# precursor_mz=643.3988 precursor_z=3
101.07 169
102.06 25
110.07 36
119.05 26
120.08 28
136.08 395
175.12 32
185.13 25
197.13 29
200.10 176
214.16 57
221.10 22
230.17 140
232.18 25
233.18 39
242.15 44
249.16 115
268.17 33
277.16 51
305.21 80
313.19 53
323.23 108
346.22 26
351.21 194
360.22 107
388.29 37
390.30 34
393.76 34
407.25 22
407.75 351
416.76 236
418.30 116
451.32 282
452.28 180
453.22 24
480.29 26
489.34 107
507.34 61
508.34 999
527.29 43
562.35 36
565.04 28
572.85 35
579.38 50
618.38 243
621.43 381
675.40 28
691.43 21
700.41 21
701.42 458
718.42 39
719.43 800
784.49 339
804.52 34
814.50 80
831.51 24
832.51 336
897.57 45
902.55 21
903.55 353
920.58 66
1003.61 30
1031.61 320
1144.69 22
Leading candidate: [TMTpro]-LAETLAQIYLGK[TMTpro]
Assignment confidence: firm, 99%
Modified residues: a TMTpro tag on the N-terminus and a TMTpro tag on K12 | Elemental formula: C77[13C]14H152N16[15N]4O24 | Monoisotopic mass: 1927.1639 Da | Share of listed intensity explained: 74% | Bonds covered: 11 of 11 | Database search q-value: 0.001 | Protein match: Dimethyladenosine transferase 2, mitochondrial (TFB2M, Q9H5Q4) | Location: 80-91 | Protein's organism: Homo sapiens | Order not fixed by the main ion series: none
Peak annotations: 451.32 y1 | 508.34 y2 | 621.43 y3 | 784.49 y4 | 897.57 y5 | 418.30 b1 | 489.34 b2 | 618.38 b3 | 719.43 b4 | 832.51 b5 | 903.55 b6 | 1031.61 b7 | 1144.69 b8 | 701.42 b4-H2O | 814.50 b5-H2O | 390.30 a1 | 691.43 a4 | 804.52 a5 | 1003.61 a7 | 185.13 internal-LA | 200.10 internal-AQ | 214.16 internal-QI-CO | 242.15 internal-QI | 249.16 internal-IY-CO | 277.16 internal-IY | 313.19 internal-LAQ | 101.07 Imm-Q | 102.06 Imm-E | 136.08 Imm-Y | 305.21 cleaved tag

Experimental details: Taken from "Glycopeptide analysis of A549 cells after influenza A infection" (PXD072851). Host proteins cross-linked to influenza A haemagglutinin were knocked down by siRNA in A549 cells, and the effect on the host proteome and on haemagglutinin glycosylation after infection was measured. Full proteome and glycopeptide-enriched samples were TMT-labelled, pooled and pre-fractionated before LC-MS/MS; these runs are full-proteome fractions of one TMT set. Conditions of this sample: organism: Homo sapiens; influenza A virus; strain: A549; material: cells; fraction: F14. Proteins were proteolysed with trypsin. Fragmentation was done with HCD.